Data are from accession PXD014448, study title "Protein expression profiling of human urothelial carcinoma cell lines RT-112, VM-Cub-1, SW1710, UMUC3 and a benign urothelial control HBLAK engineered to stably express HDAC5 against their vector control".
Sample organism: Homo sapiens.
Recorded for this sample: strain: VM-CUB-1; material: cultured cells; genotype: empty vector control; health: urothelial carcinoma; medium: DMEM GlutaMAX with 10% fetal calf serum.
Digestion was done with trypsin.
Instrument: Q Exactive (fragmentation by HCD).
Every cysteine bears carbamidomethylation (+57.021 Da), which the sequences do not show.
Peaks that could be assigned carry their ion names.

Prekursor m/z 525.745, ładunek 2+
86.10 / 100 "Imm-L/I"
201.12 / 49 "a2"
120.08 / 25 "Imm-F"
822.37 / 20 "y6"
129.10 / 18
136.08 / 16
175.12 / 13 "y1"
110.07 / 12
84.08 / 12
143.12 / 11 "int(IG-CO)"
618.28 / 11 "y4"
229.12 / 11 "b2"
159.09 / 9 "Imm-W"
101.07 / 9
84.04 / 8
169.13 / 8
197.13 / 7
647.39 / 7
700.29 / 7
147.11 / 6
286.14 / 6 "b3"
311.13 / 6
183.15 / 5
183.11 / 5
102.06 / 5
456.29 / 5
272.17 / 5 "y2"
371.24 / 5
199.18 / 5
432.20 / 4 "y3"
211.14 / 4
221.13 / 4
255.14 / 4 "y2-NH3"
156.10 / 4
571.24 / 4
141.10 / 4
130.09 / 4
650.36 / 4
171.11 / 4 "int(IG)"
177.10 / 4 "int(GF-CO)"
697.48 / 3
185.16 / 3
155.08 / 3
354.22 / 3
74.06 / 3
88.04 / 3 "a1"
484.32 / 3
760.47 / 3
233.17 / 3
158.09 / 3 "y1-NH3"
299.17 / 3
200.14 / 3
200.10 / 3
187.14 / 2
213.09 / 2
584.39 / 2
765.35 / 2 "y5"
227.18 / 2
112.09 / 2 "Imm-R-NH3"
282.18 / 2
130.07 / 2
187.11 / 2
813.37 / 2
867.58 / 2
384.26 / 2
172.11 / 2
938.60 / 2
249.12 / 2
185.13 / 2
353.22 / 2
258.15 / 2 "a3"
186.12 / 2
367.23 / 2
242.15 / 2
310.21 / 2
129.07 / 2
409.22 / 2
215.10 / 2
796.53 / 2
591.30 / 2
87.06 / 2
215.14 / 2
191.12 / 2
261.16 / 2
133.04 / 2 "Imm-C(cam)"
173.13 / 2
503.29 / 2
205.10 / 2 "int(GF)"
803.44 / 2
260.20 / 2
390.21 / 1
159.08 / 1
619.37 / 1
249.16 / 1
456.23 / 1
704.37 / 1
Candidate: DIGFWCPR [secure]
PTMs: only the fixed ones | Monoisotopic mass: 1049.4753 Da | Matched intensity: 52% | Cleavages seen: 6 of 7 | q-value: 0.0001 | Organism: Homo sapiens | Measured neutral mass: 1049.475 Da | Order taken from the database: D1-I2
Further peaks fit a co-eluting peptide: RSPDDELLYLPVR (3+, m/z 524.95): y3 371.24, y4 484.32, y5 647.39, b6 700.29, y6 760.47, b7 813.37